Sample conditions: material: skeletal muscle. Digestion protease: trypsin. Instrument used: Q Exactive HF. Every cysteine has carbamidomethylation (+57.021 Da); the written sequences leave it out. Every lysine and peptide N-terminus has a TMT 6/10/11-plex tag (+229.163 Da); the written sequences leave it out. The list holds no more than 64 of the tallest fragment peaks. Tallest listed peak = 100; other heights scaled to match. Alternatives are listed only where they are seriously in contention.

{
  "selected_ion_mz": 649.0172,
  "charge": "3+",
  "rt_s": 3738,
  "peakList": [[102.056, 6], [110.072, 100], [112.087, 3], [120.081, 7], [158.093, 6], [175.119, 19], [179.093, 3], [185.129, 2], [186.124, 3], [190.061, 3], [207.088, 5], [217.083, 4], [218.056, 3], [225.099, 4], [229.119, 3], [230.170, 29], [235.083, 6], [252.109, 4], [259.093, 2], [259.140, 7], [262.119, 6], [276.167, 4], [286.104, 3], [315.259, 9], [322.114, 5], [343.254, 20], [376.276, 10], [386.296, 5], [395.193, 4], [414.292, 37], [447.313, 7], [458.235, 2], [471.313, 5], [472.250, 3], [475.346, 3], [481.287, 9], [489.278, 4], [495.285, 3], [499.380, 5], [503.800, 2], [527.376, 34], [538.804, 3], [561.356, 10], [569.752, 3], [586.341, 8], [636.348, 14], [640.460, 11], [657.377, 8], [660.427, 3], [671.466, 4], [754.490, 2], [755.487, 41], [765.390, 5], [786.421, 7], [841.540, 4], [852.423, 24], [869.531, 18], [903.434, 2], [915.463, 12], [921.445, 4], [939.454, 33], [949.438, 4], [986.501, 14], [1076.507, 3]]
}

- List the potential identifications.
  {"LALLDNHSSEFNVTR": "very strong"}

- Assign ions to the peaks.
  - 110.072: H immonium
- 755.487: b5
- 414.292: b2
- 527.376: b3
- 939.454: y8
- 230.170: cleaved tag
- 852.423: y7
- 343.254: b1
- 175.119: y1
- 869.531: b6
- 636.348: y5
- 640.460: b4
- 315.259: a1
- 259.140: y2-NH3
- 120.081: F immonium
- 102.056: E immonium
- 262.119: internal-FN
- 158.093: y1-NH3
- 207.088: internal-HS-H2O
- 499.380: a3
- 765.390: y6
- 386.296: a2
- 841.540: a6
- 489.278: y4
- 252.109: internal-NH
- 921.445: y8-H2O
- 276.167: y2
- 217.083: internal-SE
- 225.099: internal-HS
- 1076.507: y9
- 229.119: internal-LD
- 472.250: y4-NH3
- 495.285: b7-NH3++
- 112.087: R-NH3 immonium
- 538.804: b8-NH3++
- 503.800: b7++
- 185.129: internal-AL
Probable co-eluting peptide: LQDAEEAVEAVNAK, charge 3, m/z 649.03; its peaks: y1 376.276, y2 447.313, b2 471.313, y3 561.356, b3 586.341, b4 657.377, y4 660.427, b5 786.421, b6 915.463, b7 986.501